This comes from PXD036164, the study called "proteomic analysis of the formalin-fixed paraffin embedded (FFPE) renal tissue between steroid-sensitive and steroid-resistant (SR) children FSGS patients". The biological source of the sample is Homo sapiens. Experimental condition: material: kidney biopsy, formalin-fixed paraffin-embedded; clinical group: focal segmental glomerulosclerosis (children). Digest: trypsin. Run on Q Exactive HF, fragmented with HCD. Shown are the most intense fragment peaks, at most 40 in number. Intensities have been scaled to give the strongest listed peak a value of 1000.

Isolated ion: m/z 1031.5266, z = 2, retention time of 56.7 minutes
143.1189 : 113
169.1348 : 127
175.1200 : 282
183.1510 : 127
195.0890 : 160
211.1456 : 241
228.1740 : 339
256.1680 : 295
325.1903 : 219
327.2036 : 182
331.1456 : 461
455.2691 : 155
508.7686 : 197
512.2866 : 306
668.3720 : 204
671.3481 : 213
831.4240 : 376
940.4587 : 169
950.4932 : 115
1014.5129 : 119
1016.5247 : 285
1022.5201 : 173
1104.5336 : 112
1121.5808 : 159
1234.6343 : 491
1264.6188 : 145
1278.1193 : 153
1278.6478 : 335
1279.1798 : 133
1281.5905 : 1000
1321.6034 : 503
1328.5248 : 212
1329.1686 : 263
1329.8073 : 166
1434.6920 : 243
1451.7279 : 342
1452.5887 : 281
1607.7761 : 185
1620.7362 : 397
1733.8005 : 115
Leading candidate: [Carbamidomethyl]-VVAQGVGIPEDSIFTMADR
Estimated probability: 40%
Neutral mass: 2061.039 Da
Peaks accounted for: 175.12 (y1), 228.17 (a2), 256.17 (b2), 327.20 (b3), 455.27 (b4), 512.29 (b5), 668.37 (b7), 940.46 (y8), 1022.52 (precursor-H2O^2+), 1281.59 (y11), 1434.69 (y13-NH3), 1607.78 (y15)